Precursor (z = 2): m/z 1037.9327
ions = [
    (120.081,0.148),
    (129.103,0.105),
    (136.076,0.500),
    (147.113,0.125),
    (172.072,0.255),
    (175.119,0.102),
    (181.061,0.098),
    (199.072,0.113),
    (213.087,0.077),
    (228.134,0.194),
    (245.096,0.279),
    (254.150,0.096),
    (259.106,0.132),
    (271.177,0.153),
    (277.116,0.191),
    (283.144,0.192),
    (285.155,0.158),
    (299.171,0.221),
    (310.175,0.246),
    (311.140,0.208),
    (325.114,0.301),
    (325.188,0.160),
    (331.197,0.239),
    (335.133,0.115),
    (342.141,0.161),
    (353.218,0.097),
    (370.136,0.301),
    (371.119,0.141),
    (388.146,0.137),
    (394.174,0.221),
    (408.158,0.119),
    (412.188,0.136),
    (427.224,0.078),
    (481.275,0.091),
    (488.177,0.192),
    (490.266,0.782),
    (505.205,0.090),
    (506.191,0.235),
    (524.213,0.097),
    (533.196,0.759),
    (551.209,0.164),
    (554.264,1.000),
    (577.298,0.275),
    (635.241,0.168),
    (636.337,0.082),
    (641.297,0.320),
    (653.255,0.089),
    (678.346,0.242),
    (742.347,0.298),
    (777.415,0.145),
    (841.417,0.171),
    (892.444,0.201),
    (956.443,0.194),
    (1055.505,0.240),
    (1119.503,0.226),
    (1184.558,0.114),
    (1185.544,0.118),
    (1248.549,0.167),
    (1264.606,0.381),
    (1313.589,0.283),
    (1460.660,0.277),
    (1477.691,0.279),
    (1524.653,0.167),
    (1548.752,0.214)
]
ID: ESGNYFEEYDVTSPM(ox)YK [99%]
PTMs: oxidation on M15
Molecular formula: C92H127N19O34S
Error: -0.2 ppm
Measured neutral mass: 2073.851 Da
Order taken from the database: E1-N4, F6-E7, P14-M15
Peak annotations: 120.081 imm F; 129.103 y1-H2O+; 136.076 imm Y; 147.113 y1+; 199.072 b2-H2O+; 259.106 int SGN; 310.175 y2+; 335.133 int GNY; 370.136 b4-H2O+; 371.119 b4-NH3+; 388.146 b4+; 408.158 int PM(ox)Y; 490.266 y4-CH4SO+; 533.196 b5-H2O+; 551.209 b5+; 554.264 y4+; 577.298 y5-CH4SO+; 641.297 y5+; 678.346 y6-CH4SO+; 742.347 y6+; 777.415 y7-CH4SO+; 841.417 y7+; 892.444 y8-CH4SO+; 956.443 y8+; 1055.505 y9-CH4SO+; 1119.503 y9+; 1248.549 y10+; 1313.589 y11-CH4SO+; 1460.660 y12-CH4SO+; 1524.653 y12+

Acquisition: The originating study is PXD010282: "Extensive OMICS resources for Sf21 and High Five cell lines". Organisms in this study: Spodoptera frugiperda and Trichoplusia ni. The digest was prepared with trypsin. Charge deconvolution was applied to those fragments whose charge was readable.